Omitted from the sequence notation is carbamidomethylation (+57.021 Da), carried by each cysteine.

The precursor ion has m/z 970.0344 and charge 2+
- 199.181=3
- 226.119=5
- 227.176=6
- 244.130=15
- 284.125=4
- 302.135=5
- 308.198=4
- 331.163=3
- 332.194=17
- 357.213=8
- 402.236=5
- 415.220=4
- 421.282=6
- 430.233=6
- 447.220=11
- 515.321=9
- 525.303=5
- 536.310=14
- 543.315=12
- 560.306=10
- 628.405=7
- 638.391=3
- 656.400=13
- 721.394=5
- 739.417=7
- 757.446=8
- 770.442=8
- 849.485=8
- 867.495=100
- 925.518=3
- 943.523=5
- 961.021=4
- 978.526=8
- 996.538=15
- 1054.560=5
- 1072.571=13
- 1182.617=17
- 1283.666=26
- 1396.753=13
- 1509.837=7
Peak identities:
* 199.18 = internal LL-CO
* 226.12 = b_2-H2O
* 227.18 = internal LL
* 244.13 = b_2
* 284.13 = internal DSV-H2O
* 302.14 = internal DSV
* 308.20 = internal PPI
* 331.16 = b_3
* 332.19 = y_4
* 402.24 = a_4
* 415.22 = internal DSVL
* 421.28 = internal PPII
* 430.23 = b_4
* 447.22 = y_5
* 515.32 = a_5
* 525.30 = b_5-H2O
* 536.31 = internal PPIID
* 543.32 = b_5
* 560.31 = y_6
* 628.41 = a_6
* 638.39 = b_6-H2O
* 656.40 = b_6
* 757.45 = b_7
* 770.44 = y_8
* 849.49 = y_9-H2O
* 867.50 = y_9
* 925.52 = b_8-H2O
* 943.52 = b_8
* 961.02 = parent-H2O(2+)
* 978.53 = y_10-H2O
* 996.54 = y_10
* 1054.56 = b_9-H2O
* 1072.57 = b_9
* 1182.62 = y_11
* 1283.67 = y_12
* 1396.75 = y_13
* 1509.84 = y_14
Best hit: KDSVLLTWEPPIIDGGAK
Reliability: 99%
Close rivals: -
Formula: C89H143N21O27
Monoisotopic mass: 1938.0462 Da
Error: +4.1 ppm
Bond coverage: 12 of 17
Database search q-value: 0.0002

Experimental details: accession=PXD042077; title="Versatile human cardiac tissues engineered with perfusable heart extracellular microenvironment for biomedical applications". This sample is of Sus scrofa domesticus origin. The sample: material: decellularized heart extracellular matrix hydrogel. Cleaved with trypsin. Peptides were fragmented with HCD and the spectra were recorded on Q Exactive HF.